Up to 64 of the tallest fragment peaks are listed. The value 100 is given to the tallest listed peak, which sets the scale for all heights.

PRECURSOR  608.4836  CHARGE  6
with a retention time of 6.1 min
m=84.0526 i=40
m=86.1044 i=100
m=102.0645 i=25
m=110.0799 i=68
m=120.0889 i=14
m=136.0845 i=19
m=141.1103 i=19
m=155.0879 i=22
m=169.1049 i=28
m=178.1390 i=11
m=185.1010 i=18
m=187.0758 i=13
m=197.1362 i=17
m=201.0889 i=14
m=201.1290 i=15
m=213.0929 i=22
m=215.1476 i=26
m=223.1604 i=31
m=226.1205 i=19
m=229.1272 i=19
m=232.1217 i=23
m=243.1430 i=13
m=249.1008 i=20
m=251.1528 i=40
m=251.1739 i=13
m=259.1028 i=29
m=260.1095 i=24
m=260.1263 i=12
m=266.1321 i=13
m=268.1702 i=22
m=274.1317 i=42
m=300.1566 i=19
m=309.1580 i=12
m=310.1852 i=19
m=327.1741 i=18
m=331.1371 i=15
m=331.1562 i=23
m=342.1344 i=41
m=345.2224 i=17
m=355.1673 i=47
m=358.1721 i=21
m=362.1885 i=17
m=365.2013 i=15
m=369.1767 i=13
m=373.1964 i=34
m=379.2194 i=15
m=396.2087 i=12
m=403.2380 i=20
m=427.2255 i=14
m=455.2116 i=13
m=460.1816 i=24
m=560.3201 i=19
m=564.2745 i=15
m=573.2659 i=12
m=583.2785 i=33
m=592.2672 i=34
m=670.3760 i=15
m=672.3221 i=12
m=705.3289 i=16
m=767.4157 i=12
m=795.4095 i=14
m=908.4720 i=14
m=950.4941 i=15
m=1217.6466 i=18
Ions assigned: 310.1852 y2, 560.3201 y4, 950.4941 y7, 1217.6466 y10, 274.1317 b2, 373.1964 b3, 573.2659 b5, 672.3221 b6, 355.1673 b3-H2O
Suggested sequence: IC(+57.02)VAEVEEIVPAGELDPDEIHLPGIYVQHIYK
Certainty: 0.90
Mods: carbamidomethylation on C2
Formula: C166H257N39O51S
Precursor mass error: +3.9 ppm
Protein's organism: Helicobacter pylori
Observed mass: 3644.858 Da
Order not fixed by the main ion series: I1-C2, A4-E5, E7-L22, P23-I25, Y26-Q28, H29-I30, Y31-K32

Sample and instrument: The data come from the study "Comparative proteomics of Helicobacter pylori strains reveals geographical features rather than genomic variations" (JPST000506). Sample details: organism: Helicobacter pylori. For digestion, trypsin was used.